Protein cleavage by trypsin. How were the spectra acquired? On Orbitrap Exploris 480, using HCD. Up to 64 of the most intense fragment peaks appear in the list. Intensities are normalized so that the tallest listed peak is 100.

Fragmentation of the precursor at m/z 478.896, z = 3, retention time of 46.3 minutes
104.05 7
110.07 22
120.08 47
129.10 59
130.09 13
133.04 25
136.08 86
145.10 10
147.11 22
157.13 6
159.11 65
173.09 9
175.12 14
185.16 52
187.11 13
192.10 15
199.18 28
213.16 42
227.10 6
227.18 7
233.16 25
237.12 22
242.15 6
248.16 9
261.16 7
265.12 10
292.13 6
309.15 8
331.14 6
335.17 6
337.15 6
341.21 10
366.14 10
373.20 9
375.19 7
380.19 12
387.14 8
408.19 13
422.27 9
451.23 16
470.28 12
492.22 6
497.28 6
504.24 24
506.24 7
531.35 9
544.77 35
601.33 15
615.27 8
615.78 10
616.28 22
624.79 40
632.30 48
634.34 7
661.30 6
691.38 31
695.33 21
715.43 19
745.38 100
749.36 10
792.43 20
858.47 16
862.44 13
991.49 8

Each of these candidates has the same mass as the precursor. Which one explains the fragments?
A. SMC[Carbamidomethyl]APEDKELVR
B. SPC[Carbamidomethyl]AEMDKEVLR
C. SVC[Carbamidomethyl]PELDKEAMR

C (SVC[Carbamidomethyl]PELDKEAMR). Per candidate, the matched b and y ions number 1 for A, 1 for B and 9 for C.

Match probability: 0.99
Identified fragments: 175.12 y1 +R; 506.24 y4 +EAM; 634.34 y5 +K; 749.36 y6 +D; 862.44 y7 +L; 991.49 y8 +E; 544.77 y9²⁺ +P; 624.79 y10²⁺ +C[Carbamidomethyl]; 187.11 b2 +SV; 309.15 y5-NH3²⁺; 615.78 y10-H2O²⁺; 616.28 y10-NH3²⁺; 159.11 a2; 387.14 int C[Carbamidomethyl]PE; 104.05 Imm-M; 133.04 Imm-C(cam)
Likely co-fragmented peptide: VLLQEAER (2+), giving 213.16 b2; 504.24 y4; 632.30 y5; 745.38 y6; 858.47 y7